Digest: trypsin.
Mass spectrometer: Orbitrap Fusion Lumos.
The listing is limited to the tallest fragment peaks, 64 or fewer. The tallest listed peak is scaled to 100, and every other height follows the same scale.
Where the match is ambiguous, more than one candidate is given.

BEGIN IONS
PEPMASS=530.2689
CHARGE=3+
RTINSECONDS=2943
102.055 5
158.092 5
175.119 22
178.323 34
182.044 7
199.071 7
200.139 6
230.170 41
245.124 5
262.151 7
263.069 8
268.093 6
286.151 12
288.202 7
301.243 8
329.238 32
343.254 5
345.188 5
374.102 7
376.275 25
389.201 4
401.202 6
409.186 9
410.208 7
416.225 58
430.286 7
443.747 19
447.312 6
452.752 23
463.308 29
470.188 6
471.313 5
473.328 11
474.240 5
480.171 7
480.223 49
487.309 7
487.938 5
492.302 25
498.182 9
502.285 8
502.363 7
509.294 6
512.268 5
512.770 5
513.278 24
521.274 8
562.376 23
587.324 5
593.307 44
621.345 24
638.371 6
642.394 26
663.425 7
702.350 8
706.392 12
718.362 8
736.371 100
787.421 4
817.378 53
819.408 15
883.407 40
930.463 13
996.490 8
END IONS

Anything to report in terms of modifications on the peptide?
Yes, it carries a TMT 6/10/11-plex tag on the N-terminus, oxidation on M5 and oxidation on M9.

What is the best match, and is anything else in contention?
(+229.16)-VYEDM(+15.99)ILAM(+15.99)SR - very high

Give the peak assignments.
y1	175.119
y2	262.151
y3	409.186
y4	480.223
y5	593.307
y6	706.392
b1	329.238
b2	492.302
b3	621.345
b4	736.371
b5	883.407
b6	996.490
y1-NH3	158.092
y2-NH3	245.124
y4-CH4SO	416.225
y6-CH4SO	642.394
y6-NH3++	345.188
b4-H2O	718.362
b5-CH4SO	819.408
a1	301.243
imm E	102.055
tag ion	230.170